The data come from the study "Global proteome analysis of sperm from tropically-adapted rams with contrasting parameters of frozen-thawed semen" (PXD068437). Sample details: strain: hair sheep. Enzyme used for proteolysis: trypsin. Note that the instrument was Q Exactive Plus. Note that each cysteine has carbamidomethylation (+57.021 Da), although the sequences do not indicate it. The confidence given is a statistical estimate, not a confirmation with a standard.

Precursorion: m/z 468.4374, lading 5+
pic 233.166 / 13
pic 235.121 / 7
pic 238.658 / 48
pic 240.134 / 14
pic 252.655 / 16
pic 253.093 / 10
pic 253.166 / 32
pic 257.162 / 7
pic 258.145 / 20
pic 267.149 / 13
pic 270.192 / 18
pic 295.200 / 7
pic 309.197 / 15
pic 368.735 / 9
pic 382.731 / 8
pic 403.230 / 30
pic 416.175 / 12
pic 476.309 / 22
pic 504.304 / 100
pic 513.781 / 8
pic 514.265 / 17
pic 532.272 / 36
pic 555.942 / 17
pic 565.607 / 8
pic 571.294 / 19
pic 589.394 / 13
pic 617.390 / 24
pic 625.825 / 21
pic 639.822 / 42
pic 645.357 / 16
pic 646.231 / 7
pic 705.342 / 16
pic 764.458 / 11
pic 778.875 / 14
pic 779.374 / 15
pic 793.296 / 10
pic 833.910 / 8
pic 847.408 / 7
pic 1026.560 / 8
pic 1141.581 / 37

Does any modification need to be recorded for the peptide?
No reportable modification.

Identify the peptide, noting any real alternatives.
IRPHLFFDDHMFHIEGAQK
Reliability: confident

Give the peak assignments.
504.304: b4, 639.822: b10(2+), 1141.581: b9, 532.272: y5, 253.166: b2-NH3, 403.230: y4, 617.390: b5, 476.309: a4, 258.145: y2-NH3, 571.294: b9(2+), 270.192: b2, 514.265: y5-H2O, 645.357: y6, 252.655: b4(2+), 705.342: b11(2+), 309.197: b5(2+), 779.374: b12(2+) iso1, 778.875: b12(2+), 589.394: a5, 416.175: int. HMF, 764.458: b6, 253.093: int. DH, 513.781: b8(2+), 1026.560: b8, 382.731: b6(2+), 847.408: b13(2+), 235.121: int. PH, 257.162: y2-H2O

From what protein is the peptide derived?
5'-nucleotidase, cytosolic IB (NT5C1B, A0AC11BYX9), residues 584 to 602 (other genes whose proteins hold it: 1).

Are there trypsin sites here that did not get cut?
No missed sites.